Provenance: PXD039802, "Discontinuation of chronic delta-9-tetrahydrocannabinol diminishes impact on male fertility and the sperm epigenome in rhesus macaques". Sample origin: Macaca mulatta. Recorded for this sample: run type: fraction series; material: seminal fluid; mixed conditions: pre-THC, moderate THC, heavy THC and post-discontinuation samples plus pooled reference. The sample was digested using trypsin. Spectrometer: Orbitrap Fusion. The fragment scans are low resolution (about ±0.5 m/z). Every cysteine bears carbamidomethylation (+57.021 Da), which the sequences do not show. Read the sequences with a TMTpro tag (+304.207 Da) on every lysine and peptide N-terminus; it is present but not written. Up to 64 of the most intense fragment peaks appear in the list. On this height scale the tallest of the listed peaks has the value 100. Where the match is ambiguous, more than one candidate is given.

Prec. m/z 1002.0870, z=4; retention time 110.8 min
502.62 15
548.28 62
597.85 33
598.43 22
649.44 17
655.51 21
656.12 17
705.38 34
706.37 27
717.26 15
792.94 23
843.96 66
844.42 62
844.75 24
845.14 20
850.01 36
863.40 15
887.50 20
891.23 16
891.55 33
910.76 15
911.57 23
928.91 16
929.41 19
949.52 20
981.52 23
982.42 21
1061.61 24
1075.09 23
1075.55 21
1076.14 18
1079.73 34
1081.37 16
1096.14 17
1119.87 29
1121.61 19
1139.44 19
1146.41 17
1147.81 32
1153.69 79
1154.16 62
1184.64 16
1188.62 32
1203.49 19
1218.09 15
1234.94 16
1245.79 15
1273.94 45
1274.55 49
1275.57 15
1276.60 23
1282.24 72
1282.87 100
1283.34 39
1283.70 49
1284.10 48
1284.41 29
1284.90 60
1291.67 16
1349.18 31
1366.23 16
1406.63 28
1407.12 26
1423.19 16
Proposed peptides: {"GTELWLGVDALGLNIYEKDDKLTPK": "99%"}
Precursor error: +5.2 ppm; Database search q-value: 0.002; Observed mass: 4004.319 Da; Order not fixed by the main ion series: G1-L4, L6-G7, G12-L13, N14-D19, K21-L22, P24-K25
Peaks accounted for:
1153.69	b23+++
548.28	y2
1273.94	y14++
705.38	b4
597.85	y5++
891.55	b5
1188.62	y12++
1349.18	b19++
1119.87	b22+++
1406.63	b20++ or y7-H2O
1061.61	b7
1075.09	b17++ or y10++
792.94	y12+++
655.51	y6++
949.52	y17+++
887.50	y15+++
929.41	b15++ or y8++
649.44	y3
1423.19	y17++
1366.23	y16++
1291.67	b18++ or y6-H2O
863.40	a5 or b14-H2O++